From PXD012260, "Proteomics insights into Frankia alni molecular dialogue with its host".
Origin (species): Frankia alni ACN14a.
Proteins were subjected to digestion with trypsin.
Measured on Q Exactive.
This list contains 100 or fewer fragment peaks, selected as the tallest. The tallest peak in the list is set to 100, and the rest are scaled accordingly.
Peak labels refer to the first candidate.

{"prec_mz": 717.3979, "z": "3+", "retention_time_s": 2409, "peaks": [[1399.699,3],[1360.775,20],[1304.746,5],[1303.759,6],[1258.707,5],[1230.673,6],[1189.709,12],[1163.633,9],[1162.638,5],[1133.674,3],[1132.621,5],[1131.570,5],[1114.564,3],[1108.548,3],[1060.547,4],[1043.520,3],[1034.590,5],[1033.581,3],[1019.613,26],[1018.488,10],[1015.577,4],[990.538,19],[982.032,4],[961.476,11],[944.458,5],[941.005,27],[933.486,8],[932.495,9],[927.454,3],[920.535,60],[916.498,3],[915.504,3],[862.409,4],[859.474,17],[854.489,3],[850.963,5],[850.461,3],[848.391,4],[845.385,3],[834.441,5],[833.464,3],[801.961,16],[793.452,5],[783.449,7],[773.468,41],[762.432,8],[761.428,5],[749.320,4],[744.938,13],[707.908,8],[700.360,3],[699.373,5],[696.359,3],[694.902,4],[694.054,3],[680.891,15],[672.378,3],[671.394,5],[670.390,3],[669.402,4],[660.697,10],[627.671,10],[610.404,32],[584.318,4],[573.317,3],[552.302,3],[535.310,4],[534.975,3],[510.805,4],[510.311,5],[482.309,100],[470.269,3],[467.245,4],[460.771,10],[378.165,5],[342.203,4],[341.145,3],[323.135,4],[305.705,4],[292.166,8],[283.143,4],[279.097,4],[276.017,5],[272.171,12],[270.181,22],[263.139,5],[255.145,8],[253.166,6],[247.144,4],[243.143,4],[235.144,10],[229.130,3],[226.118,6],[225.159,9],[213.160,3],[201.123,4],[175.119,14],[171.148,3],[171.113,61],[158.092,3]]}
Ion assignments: 175.119 is y1; 272.171 is y2; 482.309 is y4; 610.404 is y5; 305.705 is y5²⁺; 773.468 is y6; 920.535 is y7; 460.771 is y7²⁺; 1019.613 is y8; 1189.709 is y10; 1303.759 is y11; 1360.775 is y12; 680.891 is y12²⁺; 744.938 is y13²⁺; 801.961 is y14²⁺; 859.474 is y15²⁺; 941.005 is y16²⁺; 627.671 is y16³⁺; 990.538 is y17²⁺; 660.697 is y17³⁺; 171.113 is b2; 270.181 is b3; 961.476 is b9; 1018.488 is b10; 1131.570 is b11; 158.092 is y1-NH3; 255.145 is y2-NH3; 672.378 is y12-NH3²⁺; 793.452 is y14-NH3²⁺; 850.461 is y15-H2O²⁺; 850.963 is y15-NH3²⁺; 932.495 is y16-NH3²⁺; 982.032 is y17-NH3²⁺; 933.486 is a9; 213.160 is int LV; 235.144 is int VY-CO; 243.143 is int NK; 247.144 is int VF; 263.139 is int VY; 279.097 is int YD; 292.166 is int YK; 378.165 is int VYD
Call: AVVYDNKGNGLVFYKPLPR, probability 0.99
Modified residues: none
Molecular formula: C101H156N26O26
Mass error: +1.6 ppm
Intensity explained: 73%
Bond coverage: 16 of 18
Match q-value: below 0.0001
Source protein: VOC domain-containing protein (FRAAL4180, Q0RI50)
Location: 112-130
Species: Frankia alni
Precursor neutral mass: 2149.172 Da
Residues whose order the peaks leave open: A1-V2, P16-L17